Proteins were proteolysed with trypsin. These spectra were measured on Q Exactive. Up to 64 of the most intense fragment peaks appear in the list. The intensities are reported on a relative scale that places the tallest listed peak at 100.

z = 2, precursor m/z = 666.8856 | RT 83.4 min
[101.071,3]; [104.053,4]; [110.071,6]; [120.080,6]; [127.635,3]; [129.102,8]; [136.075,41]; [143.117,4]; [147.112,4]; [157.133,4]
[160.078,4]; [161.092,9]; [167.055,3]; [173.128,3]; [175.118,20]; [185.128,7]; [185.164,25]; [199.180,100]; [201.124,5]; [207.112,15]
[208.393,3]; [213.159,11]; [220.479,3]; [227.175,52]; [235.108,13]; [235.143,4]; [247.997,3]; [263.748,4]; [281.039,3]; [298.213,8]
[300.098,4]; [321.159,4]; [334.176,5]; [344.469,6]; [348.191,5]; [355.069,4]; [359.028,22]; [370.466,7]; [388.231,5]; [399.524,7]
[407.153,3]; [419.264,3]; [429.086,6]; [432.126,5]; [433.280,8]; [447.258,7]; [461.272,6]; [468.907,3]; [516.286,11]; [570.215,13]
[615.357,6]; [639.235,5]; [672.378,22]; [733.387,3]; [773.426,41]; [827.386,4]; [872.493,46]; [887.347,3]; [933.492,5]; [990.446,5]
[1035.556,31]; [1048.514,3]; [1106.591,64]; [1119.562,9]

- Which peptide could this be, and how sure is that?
  LIAYVTGVQNVR
ID confidence: near certain
Close rivals: nothing close

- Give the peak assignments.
  Imm-Q: 101.071
Imm-Y: 136.075
internal IA-CO: 157.133
internal VT-CO: 173.128
y1: 175.118
internal IA: 185.128
a2: 199.180
internal VT: 201.124
internal AY-CO: 207.112
b2: 227.175
internal AY: 235.108
b3: 298.213
internal AYV: 334.176
internal IAY: 348.191
y3: 388.231
a4: 433.280
internal IAYV: 447.258
b4: 461.272
y4: 516.286
y5: 615.357
y6: 672.378
y7: 773.426
y8: 872.493
y9: 1035.556
y10: 1106.591

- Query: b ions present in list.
  b2, b3 and b4.

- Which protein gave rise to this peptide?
  Asparagine--tRNA ligase (asnS, P58694, Escherichia coli), residues 441 to 452.

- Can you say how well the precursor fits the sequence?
  The mass error is +0.4 ppm, as the calculated m/z is 666.8853.

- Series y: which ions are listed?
  y1, y3, y4, y5, y6, y7, y8, y9 and y10.